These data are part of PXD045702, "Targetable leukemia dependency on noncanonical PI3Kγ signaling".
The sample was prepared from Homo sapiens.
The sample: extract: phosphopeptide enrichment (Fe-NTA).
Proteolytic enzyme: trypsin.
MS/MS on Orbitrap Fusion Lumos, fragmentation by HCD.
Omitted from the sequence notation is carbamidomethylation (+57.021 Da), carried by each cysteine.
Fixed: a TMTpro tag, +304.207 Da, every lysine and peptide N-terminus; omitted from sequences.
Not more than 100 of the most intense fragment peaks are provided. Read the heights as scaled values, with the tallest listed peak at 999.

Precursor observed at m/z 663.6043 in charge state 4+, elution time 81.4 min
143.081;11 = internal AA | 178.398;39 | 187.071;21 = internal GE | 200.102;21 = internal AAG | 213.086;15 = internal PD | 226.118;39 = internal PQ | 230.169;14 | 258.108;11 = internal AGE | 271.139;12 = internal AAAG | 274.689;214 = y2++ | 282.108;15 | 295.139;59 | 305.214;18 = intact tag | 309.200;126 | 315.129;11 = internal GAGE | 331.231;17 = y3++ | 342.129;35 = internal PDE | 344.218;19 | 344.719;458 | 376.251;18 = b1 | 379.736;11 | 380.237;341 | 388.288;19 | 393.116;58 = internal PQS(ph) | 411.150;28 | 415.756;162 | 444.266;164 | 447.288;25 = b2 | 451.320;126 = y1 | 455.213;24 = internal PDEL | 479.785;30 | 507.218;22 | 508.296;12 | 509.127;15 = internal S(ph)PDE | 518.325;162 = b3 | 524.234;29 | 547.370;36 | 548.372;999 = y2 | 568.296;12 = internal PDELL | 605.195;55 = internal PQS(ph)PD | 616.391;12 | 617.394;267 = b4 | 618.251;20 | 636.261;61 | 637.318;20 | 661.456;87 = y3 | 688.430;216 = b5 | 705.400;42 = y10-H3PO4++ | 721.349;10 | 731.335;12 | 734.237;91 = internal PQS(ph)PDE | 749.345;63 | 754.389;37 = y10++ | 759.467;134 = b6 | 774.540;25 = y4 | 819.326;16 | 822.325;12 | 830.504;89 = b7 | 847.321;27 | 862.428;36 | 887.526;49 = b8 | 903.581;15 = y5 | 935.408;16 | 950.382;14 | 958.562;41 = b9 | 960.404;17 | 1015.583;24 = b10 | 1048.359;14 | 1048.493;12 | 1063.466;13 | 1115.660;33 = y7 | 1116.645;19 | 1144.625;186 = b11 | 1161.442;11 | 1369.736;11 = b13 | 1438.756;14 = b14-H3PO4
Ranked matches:
#1 AAAVAAAGAGEPQS(ph)PDELLPK	very high
Molecular formula: C101[13C]14H190N25[15N]4O39P | Calculated monoisotopic mass: 2650.3864 Da | Taxon: Homo sapiens | Precursor neutral mass: 2650.388 Da